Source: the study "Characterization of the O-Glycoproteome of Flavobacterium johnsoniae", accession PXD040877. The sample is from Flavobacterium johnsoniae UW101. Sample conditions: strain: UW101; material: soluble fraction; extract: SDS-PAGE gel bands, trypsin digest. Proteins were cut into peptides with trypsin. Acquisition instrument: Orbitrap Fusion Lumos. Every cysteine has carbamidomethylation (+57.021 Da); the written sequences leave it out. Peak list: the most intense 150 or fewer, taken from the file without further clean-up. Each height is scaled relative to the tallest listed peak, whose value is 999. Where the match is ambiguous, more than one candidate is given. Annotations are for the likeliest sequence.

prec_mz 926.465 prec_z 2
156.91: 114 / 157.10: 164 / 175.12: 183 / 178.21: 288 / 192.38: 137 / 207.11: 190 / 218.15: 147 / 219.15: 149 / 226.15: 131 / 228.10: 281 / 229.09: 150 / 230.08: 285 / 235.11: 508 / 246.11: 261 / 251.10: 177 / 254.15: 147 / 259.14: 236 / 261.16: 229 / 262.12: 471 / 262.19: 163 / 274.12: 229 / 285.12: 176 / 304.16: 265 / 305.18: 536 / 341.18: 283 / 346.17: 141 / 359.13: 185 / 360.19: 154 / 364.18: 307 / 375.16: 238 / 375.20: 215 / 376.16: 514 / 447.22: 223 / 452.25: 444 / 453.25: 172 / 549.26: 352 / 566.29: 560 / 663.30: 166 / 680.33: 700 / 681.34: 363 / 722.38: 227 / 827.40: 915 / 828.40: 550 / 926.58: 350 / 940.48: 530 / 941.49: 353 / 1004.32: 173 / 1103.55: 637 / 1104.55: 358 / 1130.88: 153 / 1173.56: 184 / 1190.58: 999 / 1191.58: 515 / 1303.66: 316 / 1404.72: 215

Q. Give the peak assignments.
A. 218.15 (y2); 305.18 (y3); 452.25 (y4); 566.29 (y5); 680.33 (y6); 827.40 (y7); 940.48 (y8); 1103.55 (y9); 1190.58 (y10); 1303.66 (y11); 1404.72 (y12); 157.10 (b2); 304.16 (b3); 549.26 (b6); 663.30 (y6-NH3); 1173.56 (y10-NH3); 207.11 (FS-CO internal); 228.10 (SGT-H2O internal); 229.09 (NN internal); 235.11 (FS internal); 246.11 (SGT internal); 251.10 (SY internal); 261.16 (LF internal); 262.12 (FN internal); 346.17 (LSY-H2O internal); 364.18 (LSY internal); 375.20 (LFN internal); 376.16 (FNN internal); 453.25 (y4 isotope); 681.34 (y6 isotope); 828.40 (y7 isotope); 941.49 (y8 isotope); 1104.55 (y9 isotope); 1191.58 (y10 isotope)

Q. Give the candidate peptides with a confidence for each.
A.
1) GVFSGTLSYLFNNFSAK	99%

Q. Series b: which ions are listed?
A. b2, b3 and b6.

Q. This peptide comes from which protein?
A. Aspartate kinase (Fjoh_1494, A5FJU6), residues 617 to 633.

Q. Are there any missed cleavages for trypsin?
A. No site was missed.

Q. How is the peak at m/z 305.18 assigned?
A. m/z 305.18 is y3: the last 3 residues (SAK), charge 1+.